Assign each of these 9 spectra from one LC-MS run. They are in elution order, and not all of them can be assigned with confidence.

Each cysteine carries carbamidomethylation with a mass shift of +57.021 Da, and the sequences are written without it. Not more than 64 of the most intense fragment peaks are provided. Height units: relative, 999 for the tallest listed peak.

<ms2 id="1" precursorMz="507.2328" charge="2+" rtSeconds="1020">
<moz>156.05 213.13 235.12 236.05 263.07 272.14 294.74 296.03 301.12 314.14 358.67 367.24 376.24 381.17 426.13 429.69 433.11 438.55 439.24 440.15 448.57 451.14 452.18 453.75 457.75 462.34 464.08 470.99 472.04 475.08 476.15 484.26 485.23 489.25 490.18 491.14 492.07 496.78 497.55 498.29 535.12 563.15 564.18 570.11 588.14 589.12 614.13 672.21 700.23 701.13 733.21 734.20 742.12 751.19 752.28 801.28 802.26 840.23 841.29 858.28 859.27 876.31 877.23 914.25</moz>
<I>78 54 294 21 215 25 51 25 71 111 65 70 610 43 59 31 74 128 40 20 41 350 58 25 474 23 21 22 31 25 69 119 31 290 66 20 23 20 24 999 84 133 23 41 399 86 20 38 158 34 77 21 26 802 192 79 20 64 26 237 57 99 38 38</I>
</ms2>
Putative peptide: VYYHHTGH - 99%
Elemental formula: C47H60N14O12
Labelled peaks: 156.05 [y1], 213.13 [y2], 235.12 [a2], 263.07 [b2], 296.03 [y3-18], 314.14 [y3], 376.24 [y6^2], 426.13 [b3], 433.11 [y4-18], 451.14 [y4], 452.18 [y4 iso1], 457.75 [y7^2], 498.29 [p-18^2], 535.12 [a4], 563.15 [b4], 564.18 [b4 iso1], 570.11 [y5-18], 588.14 [y5], 589.12 [y5 iso1], 672.21 [a5], 700.23 [b5], 701.13 [b5 iso1], 733.21 [y6-18], 734.20 [y6-18 iso1], 751.19 [y6], 752.28 [y6 iso1], 801.28 [b6], 802.26 [b6 iso1], 840.23 [b7-18], 841.29 [b7-18 iso1], 858.28 [b7], 859.27 [b7 iso1], 914.25 [y7]

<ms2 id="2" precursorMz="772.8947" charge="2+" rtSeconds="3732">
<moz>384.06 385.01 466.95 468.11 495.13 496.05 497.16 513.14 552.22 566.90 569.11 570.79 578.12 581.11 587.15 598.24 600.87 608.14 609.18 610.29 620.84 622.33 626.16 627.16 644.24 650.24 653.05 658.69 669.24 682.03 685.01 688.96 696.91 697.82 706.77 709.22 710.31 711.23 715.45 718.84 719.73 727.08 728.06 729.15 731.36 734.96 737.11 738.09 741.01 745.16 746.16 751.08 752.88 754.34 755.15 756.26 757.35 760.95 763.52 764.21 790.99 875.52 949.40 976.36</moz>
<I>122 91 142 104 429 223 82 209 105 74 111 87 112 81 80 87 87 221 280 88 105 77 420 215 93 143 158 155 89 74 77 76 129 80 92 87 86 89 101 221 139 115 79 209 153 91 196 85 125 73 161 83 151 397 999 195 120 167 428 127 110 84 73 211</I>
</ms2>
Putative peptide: unassigned

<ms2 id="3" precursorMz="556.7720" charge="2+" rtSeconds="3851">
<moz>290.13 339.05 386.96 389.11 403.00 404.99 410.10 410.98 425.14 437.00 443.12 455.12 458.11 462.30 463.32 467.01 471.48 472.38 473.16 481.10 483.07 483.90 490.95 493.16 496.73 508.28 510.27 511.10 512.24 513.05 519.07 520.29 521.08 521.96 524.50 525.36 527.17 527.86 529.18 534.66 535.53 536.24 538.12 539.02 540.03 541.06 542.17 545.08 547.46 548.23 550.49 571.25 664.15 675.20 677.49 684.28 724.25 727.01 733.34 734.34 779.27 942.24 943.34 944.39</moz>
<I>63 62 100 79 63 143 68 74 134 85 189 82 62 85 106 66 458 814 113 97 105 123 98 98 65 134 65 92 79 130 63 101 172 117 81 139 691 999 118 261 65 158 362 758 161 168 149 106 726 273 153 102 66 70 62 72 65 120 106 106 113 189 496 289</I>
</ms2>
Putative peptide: GIYDQFVN(deam)R - 99%
Elemental formula: C50H73N13O16
Labelled peaks: 290.13 [y2], 389.11 [y3], 536.24 [y4], 547.46 [p-18^2], 664.15 [y5], 724.25 [b6], 779.27 [y6], 942.24 [y7]

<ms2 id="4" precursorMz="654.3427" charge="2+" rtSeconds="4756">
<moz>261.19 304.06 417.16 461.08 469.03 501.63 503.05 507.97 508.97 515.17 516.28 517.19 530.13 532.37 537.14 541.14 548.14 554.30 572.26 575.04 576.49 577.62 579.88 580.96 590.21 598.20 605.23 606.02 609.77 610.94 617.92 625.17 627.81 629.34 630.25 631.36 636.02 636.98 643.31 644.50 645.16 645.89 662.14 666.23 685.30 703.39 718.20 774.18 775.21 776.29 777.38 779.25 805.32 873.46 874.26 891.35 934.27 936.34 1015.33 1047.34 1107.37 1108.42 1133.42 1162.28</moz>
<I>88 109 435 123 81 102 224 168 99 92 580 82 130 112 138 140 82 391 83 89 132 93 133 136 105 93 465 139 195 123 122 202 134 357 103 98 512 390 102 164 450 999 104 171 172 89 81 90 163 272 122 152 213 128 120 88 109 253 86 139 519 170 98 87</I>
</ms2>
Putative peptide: SLGNCFIVLER - 99%
Elemental formula: C57H94N16O17S
Labelled peaks: 304.06 [y2], 417.16 [y3], 515.17 [b5-17], 516.28 [y4], 517.19 [y4 iso1], 554.30 [y9^2], 629.34 [y5], 630.25 [y5 iso1], 645.16 [p-18^2], 662.14 [b6-17], 774.18 [b7-18], 775.21 [b7-17], 776.29 [y6], 777.38 [y6 iso1], 891.35 [b8], 936.34 [y7], 1107.37 [y9], 1108.42 [y9 iso1], 1133.42 [b10]

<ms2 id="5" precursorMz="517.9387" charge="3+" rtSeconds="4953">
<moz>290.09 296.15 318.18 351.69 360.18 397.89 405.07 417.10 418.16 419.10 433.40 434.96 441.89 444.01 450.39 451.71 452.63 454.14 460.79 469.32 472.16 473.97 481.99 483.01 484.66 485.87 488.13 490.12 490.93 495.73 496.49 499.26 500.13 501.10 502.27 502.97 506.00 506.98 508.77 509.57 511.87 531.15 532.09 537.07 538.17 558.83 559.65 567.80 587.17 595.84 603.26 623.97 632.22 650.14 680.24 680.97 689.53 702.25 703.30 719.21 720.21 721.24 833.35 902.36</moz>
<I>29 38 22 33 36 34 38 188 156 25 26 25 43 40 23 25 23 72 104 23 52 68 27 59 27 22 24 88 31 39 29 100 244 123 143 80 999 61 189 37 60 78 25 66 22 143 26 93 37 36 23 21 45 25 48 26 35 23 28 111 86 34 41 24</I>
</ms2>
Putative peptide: PSTYASIISTIQDR - 90%
Elemental formula: C67H110N18O24
Labelled peaks: 290.09 [y2], 417.10 [b8^2 or y7^2], 460.79 [b9^2], 502.27 [b10-18^2], 531.15 [y4], 532.09 [y4 iso1], 558.83 [b11-18^2], 567.80 [b11^2], 632.22 [y5], 719.21 [y6], 833.35 [b8]

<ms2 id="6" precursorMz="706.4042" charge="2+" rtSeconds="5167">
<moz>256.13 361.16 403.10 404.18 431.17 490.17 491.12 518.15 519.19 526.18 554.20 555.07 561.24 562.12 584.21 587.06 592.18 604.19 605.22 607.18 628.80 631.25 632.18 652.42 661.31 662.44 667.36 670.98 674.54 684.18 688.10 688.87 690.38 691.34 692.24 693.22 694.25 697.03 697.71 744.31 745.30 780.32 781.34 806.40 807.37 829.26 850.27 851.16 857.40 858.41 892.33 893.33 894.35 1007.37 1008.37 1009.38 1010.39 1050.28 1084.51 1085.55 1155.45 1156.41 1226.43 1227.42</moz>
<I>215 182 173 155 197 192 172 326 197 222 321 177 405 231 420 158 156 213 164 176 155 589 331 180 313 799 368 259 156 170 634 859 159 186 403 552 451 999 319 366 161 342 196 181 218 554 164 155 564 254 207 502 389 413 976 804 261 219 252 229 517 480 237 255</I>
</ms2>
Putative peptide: YYGGILLGTGGLVK isolated at M+1 - 45%
Labelled peaks: 526.18 [a5], 554.20 [b5], 631.25 [y7], 667.36 [b6], 697.03 [p-18^2], 744.31 [y8], 745.30 [y8 iso1], 780.32 [b7], 781.34 [b7 iso1], 857.40 [y9], 858.41 [y9 iso1], 1084.51 [y12]

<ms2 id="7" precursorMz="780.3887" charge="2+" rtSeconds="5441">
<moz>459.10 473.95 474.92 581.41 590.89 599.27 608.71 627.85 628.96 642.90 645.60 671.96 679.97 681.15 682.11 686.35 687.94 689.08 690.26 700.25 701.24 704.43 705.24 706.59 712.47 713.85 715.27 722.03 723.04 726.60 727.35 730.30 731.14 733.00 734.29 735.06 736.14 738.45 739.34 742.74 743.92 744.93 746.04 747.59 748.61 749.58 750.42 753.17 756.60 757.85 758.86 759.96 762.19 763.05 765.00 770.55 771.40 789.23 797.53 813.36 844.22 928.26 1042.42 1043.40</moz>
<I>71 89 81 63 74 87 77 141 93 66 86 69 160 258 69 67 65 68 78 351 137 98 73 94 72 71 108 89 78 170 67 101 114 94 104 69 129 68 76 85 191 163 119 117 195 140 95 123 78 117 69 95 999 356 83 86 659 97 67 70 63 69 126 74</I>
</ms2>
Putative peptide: QAM(ox)GLNDLPEWLR isolated at M+1 - 70%
Labelled peaks: 700.25 [y5], 701.24 [y5 iso1], 813.36 [y6], 1042.42 [y8], 1043.40 [y8 iso1]

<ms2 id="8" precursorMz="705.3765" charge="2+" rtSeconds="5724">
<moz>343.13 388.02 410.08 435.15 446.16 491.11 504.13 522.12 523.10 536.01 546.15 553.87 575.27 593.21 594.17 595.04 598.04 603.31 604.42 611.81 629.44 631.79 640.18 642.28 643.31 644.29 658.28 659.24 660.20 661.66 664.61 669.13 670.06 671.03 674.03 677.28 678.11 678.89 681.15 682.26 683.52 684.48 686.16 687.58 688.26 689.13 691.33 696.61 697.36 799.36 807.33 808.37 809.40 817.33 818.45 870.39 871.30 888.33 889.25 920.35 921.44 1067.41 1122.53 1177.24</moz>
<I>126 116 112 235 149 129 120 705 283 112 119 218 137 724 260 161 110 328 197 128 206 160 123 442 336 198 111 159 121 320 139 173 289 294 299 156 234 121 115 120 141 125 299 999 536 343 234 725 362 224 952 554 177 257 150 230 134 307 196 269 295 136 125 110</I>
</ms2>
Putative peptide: VGADFITLASM(ox)LR - 99%
Elemental formula: C62H104N16O19S
Labelled peaks: 343.13 [b4], 435.15 [y3], 504.13 [y4-18], 522.12 [y4], 523.10 [y4 iso1], 575.27 [a6 or y5-18], 593.21 [y5], 594.17 [y5 iso1], 603.31 [b6], 686.16 [b7-18], 696.61 [p-18^2], 799.36 [b8-18], 807.33 [y7], 808.37 [y7 iso1], 817.33 [b8], 818.45 [b8 iso1], 870.39 [b9-18], 871.30 [b9-18 iso1], 888.33 [b9], 889.25 [b9 iso1], 920.35 [y8], 1067.41 [y9], 1122.53 [b11]

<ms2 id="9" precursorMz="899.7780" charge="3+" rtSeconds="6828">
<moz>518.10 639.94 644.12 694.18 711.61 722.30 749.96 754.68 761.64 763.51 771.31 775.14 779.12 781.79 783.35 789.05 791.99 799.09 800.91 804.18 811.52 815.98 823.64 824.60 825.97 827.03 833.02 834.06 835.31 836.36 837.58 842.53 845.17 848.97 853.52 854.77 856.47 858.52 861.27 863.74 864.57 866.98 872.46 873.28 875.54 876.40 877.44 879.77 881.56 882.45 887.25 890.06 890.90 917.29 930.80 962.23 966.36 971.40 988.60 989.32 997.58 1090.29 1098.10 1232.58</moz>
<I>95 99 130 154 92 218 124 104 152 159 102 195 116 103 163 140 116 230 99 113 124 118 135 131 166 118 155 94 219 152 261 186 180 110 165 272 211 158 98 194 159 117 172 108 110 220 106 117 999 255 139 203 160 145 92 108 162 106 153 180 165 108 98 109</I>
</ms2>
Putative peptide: AM(diox)LQDIATLTGGTVISEEIGM(ox)ELEK - 35%
Labelled peaks: 518.10 [y4], 722.30 [y6], 775.14 [b7], 835.31 [y7], 836.36 [y7 iso1], 854.77 [y16^2], 876.40 [b8], 877.44 [b8 iso1], 962.23 [y18^2], 971.40 [b9-18], 988.60 [b19^2 or y19-18^2], 989.32 [b9], 997.58 [y19^2]

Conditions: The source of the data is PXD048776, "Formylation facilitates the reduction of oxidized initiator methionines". The sample analysed here came from Escherichia coli. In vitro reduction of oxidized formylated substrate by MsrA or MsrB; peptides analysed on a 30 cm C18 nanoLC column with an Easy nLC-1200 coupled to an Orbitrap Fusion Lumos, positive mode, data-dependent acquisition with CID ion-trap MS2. Enzyme: trypsin. Fragment ions were generated by CID. Fragment masses are of low resolution, good to about 0.5 m/z.